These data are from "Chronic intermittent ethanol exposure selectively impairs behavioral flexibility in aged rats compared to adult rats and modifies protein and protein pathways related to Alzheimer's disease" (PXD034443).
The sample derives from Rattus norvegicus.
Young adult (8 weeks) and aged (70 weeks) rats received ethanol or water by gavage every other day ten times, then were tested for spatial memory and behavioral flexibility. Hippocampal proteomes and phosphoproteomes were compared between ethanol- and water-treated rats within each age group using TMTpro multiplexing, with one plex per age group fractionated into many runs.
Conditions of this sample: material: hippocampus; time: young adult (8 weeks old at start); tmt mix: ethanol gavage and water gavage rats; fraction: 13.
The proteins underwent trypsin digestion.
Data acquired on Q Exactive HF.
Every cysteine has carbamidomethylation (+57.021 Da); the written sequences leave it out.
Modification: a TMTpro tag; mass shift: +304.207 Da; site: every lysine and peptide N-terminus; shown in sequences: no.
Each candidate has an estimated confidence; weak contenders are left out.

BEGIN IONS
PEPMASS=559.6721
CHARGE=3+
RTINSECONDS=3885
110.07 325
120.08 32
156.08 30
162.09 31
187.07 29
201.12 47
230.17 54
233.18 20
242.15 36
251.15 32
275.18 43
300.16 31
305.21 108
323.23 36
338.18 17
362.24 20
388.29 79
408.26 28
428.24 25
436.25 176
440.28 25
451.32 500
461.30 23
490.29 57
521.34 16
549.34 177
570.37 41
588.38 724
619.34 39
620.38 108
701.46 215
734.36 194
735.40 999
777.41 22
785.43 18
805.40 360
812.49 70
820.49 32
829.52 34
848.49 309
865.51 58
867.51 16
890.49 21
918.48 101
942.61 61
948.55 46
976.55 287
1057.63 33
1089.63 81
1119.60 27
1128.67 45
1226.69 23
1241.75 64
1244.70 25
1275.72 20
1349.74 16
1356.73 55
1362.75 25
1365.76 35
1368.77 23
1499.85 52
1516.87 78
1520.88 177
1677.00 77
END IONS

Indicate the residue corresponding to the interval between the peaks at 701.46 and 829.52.
The gap equals 128.06 and corresponds to glutamine (Q), which has a residue mass of 128.06.

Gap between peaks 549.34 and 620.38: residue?
The spacing of 71.04 matches alanine (A), whose residue mass is 71.04.

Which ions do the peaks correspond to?
y1 +K at 451.32; y2 +H at 588.38; y3 +L at 701.46; y4 +Q at 829.52; y5 +L at 942.61; y6 +D at 1057.63; y7 +A at 1128.67; y8 +I at 1241.75; b1 +M at 436.25; b2 +I at 549.34; b3 +A at 620.38; b4 +D at 735.40; b5 +L at 848.49; b6 +Q at 976.55; b7 +L at 1089.63; b8 +H at 1226.69; y2-H2O at 570.37; y4-NH3 at 812.49; a1 at 408.26; a2 at 521.34; a5 at 820.49; a6 at 948.55; precursor at 1677.00; AD internal at 187.07; LQ internal at 242.15; LH internal at 251.15; IAD internal at 300.16; imm H at 110.07; tag ion at 305.21

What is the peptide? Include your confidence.
MIADLQLHK (0.99)

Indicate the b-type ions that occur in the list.
b1, b2, b3, b4, b5, b6, b7 and b8.

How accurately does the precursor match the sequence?
m/z calculated: 559.6720. Resulting error: +0.3 ppm.

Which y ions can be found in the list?
y1, y2, y3, y4, y5, y6, y7 and y8.